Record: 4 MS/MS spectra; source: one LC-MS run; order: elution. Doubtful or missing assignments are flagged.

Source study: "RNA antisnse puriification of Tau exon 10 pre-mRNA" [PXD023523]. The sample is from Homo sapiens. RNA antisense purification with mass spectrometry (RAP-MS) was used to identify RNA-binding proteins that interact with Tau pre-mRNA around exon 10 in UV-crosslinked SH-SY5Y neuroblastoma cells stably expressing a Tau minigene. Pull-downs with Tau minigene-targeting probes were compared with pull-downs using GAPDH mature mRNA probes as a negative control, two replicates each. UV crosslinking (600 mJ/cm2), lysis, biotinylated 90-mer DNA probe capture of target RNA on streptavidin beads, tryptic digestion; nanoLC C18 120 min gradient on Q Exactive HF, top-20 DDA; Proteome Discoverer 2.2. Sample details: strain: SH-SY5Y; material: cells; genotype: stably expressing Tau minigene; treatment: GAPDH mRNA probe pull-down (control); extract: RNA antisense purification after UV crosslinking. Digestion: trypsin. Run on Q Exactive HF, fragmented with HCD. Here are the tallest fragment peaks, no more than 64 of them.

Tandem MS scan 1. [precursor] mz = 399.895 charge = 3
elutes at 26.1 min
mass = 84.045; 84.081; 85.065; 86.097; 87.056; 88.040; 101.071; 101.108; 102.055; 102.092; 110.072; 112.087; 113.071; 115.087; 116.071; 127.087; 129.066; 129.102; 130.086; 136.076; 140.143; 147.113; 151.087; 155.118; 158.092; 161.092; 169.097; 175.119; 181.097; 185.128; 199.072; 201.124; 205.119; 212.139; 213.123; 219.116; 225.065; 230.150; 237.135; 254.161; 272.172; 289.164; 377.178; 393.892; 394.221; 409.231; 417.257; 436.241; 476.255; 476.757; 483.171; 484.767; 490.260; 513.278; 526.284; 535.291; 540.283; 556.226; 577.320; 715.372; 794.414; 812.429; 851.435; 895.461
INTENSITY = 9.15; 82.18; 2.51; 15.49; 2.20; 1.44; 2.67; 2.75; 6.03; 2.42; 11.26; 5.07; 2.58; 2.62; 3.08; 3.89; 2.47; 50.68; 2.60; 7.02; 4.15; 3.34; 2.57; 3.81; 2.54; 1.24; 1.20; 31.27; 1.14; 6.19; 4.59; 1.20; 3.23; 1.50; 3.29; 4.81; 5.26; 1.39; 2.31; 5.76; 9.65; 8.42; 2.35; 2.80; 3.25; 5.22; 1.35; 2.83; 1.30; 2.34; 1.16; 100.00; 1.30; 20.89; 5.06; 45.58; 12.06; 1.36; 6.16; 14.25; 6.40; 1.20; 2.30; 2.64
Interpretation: KTPRPQLSDR (confidence 99%)
Calculated monoisotopic mass: 1196.6626 Da; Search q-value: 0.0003; Protein: Atypical kinase COQ8B, mitochondrial (COQ8B, Q96D53); Precursor neutral mass: 1196.663 Da; Residues the ladder does not order: P5-Q6, S8-D9
Fragment matches: 484.767 y8^2, 84.081 immonium K-17, 535.291 y9^2, 175.119 y1, 86.097 immonium L/I, 715.372 y6, 84.045 immonium Q-17, 254.161 PR internal, 112.087 immonium R-17, 526.284 y9-18^2, 213.123 b2-17, 394.221 parent-17^3, 436.241 y7^2, 393.892 parent-18^3, 101.108 a1, 101.071 immonium Q, 158.092 y1-17, 377.178 y3, 212.139 b2-18, 88.040 immonium D, 230.150 b2, 476.255 y8-17^2, 490.260 y4, 201.124 LS internal

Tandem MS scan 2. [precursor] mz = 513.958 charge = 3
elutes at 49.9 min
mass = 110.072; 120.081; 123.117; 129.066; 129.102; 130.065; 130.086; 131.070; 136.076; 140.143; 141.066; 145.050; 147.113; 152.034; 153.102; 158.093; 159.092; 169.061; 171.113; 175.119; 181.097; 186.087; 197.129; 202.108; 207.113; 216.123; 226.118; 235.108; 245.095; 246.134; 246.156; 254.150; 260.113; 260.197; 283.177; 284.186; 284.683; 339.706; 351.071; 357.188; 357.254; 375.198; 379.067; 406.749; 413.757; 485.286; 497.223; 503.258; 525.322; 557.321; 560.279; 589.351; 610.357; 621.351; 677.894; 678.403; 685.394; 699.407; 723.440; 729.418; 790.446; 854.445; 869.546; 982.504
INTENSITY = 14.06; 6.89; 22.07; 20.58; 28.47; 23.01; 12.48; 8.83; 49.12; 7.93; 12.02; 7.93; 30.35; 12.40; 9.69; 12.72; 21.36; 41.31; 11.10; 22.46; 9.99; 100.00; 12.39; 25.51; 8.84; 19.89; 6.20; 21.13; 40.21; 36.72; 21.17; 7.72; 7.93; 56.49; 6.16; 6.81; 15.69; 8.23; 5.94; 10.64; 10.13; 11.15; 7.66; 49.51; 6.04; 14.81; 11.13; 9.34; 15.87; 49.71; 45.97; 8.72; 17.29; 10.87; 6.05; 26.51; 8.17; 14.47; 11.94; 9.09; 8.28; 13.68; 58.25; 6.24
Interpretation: GQIGAPM[Oxidation]PGKVIDIK (confidence 90%)
Calculated monoisotopic mass: 1538.8490 Da; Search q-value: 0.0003; Protein: Pyruvate carboxylase, mitochondrial (PC, P11498); Precursor neutral mass: 1538.852 Da; Residues the ladder does not order: G1-Q2, G4-A5, P6-M7, P8-D13
Fragment matches: 186.087 b2, 869.546 y8, 260.197 y2, 557.321 y10^2, 169.061 b2-17, 147.113 y1, 129.102 y1-18, 610.357 PGKVID internal, 525.322 y10-64^2, 158.093 a2, 130.086 y1-17, 621.351 y12^2, 589.351 y12-64^2, 226.118 GAP internal, 283.177 PGK internal, 677.894 y13^2

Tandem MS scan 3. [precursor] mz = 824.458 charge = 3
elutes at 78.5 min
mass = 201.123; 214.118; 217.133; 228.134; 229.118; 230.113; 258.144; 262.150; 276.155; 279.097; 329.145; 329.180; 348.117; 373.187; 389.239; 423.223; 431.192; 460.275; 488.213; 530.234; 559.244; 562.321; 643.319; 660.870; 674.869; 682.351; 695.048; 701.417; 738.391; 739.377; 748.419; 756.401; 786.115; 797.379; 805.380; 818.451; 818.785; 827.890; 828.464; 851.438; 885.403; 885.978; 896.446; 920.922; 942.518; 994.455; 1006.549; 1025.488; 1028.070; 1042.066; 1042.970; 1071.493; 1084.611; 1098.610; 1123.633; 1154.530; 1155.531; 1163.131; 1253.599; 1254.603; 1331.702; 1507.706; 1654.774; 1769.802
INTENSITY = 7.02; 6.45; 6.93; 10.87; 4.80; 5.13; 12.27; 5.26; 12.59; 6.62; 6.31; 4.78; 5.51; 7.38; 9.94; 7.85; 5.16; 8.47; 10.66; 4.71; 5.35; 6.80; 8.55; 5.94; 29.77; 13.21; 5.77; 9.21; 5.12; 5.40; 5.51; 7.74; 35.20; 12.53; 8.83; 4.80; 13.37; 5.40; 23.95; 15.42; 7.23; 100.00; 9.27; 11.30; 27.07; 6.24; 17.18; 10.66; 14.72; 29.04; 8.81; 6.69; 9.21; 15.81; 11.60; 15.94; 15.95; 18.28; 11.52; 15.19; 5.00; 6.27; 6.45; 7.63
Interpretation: DLPRVEGRPGASLPPLDLQALEK (confidence 90%)
Calculated monoisotopic mass: 2470.3544 Da; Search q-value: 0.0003; Protein: Pyruvate carboxylase, mitochondrial (PC, P11498); Precursor neutral mass: 2470.352 Da; Residues the ladder does not order: P3-L13, P14-L16
Fragment matches: 885.978 b17^2, 786.115 y22^3, 674.869 b13^2, 1042.066 b20^2, 942.518 b18^2, 828.464 b16^2, 1163.131 b22^2, 1006.549 b19^2, 1098.610 b21^2, 818.785 parent-17^3, 276.155 y2, 258.144 y2-18, 1123.633 y10, 389.239 y3, 701.417 y6, 460.275 y4, 423.223 PPLD internal, 201.123 a2, 562.321 y10^2, 748.419 y21^3, 1331.702 b13-17, 229.118 b2, 818.451 parent-18^3, 329.180 GASL internal

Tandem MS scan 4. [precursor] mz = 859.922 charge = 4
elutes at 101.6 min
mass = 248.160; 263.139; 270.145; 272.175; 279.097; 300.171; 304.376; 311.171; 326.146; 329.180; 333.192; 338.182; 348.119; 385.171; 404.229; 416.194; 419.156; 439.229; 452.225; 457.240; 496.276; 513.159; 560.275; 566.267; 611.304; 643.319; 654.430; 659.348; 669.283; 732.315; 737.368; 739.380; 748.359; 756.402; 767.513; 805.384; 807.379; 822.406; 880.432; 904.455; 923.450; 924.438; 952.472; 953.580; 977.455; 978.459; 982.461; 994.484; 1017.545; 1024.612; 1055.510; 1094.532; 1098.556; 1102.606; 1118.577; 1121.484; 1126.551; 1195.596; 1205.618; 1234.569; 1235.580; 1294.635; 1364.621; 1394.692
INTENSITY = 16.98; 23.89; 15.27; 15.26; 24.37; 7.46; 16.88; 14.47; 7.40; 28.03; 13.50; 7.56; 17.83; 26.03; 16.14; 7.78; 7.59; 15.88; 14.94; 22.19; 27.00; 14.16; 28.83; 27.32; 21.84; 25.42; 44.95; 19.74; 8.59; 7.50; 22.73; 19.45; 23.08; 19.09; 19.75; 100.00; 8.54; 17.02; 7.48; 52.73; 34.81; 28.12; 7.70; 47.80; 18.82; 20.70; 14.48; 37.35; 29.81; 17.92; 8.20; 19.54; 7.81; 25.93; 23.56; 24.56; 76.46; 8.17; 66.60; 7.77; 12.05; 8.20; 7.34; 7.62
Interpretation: unassigned
Precursor neutral mass: 3435.659 Da